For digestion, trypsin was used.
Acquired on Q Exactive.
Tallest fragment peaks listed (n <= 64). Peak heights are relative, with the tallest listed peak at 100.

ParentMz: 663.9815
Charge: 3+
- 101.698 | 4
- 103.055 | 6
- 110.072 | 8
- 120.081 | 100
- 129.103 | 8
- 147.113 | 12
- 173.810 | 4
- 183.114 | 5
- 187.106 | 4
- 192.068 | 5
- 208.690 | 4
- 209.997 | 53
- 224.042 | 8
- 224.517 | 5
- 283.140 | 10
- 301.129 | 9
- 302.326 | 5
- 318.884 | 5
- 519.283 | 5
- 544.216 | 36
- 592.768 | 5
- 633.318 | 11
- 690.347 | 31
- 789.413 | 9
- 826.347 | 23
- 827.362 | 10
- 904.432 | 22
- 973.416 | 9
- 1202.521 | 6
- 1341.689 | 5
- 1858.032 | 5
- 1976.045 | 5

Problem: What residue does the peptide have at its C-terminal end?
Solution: The residue is lysine (K).

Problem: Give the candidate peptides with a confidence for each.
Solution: {"HYGGEPANFLDVGGGATAEK": "99%"}

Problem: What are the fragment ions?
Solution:
147.113 → y1+
519.283 → y5+
633.318 → y7+
690.347 → y8+
789.413 → y9+
904.432 → y10+
301.129 → b2+
544.216 → b5+
826.347 → b8+
973.416 → b9+
129.103 → y1-H2O+
283.140 → internal PAN
110.072 → immonium H
120.081 → immonium F

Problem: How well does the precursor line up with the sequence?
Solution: Error in ppm: -0.1 (calculated m/z 663.9815).

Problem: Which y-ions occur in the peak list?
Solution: y1, y5, y7, y8, y9 and y10.

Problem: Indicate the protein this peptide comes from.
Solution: Succinate--CoA ligase [ADP-forming] subunit beta (sucC, P80886), residues 278 to 297.

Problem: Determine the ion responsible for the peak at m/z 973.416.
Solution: The peak at m/z 973.416 is the ion b9+, which here means the first 9 residues (HYGGEPANF), charge 1+.